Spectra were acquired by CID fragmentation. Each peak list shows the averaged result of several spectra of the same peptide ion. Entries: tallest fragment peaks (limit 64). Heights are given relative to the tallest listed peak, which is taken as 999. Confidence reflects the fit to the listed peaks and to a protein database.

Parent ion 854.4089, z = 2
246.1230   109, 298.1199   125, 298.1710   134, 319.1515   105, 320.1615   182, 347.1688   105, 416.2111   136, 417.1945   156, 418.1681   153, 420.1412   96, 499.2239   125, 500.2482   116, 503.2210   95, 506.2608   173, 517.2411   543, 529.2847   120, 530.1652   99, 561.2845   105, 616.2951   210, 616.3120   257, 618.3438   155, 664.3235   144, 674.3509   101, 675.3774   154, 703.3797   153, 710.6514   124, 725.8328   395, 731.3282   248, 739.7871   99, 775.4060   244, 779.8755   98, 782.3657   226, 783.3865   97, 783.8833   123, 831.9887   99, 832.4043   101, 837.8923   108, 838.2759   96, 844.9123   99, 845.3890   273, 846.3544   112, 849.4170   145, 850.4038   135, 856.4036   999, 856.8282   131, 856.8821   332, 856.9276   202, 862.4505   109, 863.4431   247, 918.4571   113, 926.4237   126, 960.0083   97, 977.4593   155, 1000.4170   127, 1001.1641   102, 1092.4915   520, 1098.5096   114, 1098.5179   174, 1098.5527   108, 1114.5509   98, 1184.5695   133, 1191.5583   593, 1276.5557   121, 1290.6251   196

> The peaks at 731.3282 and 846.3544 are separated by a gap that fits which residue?
Peak-to-peak difference 115.0262; matches aspartate (D), residue mass 115.0269.

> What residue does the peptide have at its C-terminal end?
Lysine [K].

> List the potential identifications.
* GSIC(+57.02)VVDDSTLEIN(+0.98)GK (prob. 99%)

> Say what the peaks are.
319.1515 (y3), 417.1945 (DSTL internal), 418.1681 (b4), 499.2239 (b5-H2O), 517.2411 (b5), 561.2845 (y5), 616.3120 (b6), 674.3509 (y6), 725.8328 (y13++), 731.3282 (b7), 775.4060 (y7), 782.3657 (y14++), 845.3890 (prec-H2O++), 846.3544 (b8), 862.4505 (y8), 977.4593 (y9), 1092.4915 (y10), 1191.5583 (y11), 1276.5557 (b12), 1290.6251 (y12)